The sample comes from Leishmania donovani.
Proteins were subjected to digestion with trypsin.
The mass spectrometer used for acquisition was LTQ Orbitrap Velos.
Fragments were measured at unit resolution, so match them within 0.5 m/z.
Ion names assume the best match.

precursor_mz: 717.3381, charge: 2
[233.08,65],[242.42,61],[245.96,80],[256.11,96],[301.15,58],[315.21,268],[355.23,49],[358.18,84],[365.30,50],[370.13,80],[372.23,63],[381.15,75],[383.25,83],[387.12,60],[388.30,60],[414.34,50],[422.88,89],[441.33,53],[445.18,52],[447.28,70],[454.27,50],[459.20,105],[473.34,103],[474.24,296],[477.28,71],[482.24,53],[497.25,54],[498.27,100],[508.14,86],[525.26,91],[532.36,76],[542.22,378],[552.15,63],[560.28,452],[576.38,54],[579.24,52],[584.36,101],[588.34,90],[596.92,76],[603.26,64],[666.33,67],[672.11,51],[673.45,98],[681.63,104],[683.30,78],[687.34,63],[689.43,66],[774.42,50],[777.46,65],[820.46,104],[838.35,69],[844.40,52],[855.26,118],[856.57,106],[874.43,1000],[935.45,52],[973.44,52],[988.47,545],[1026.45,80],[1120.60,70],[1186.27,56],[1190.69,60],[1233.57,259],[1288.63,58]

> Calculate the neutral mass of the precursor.
Applying (m/z − 1.00728) × 2 yields 1432.662 Da.

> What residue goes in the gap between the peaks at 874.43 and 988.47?
The difference is 114.04, which corresponds to asparagine (N), residue mass 114.04.

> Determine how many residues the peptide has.
13 residues long.

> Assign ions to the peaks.
474.24 -> y(4)+ | 777.46 -> y(7)+ | 874.43 -> y(8)+ | 988.47 -> y(9)+ | 1233.57 -> y(11)+ | 315.21 -> b(3)+ | 560.28 -> b(5)+ | 542.22 -> b(5)-H2O+ | 532.36 -> a(5)+

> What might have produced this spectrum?
* TVNMNPSESPETK (confident)

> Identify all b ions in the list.
b3 and b5.

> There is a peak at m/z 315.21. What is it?
The identity of the m/z 315.21 peak is b(3)+: the first 3 residues (TVN), charge 1+.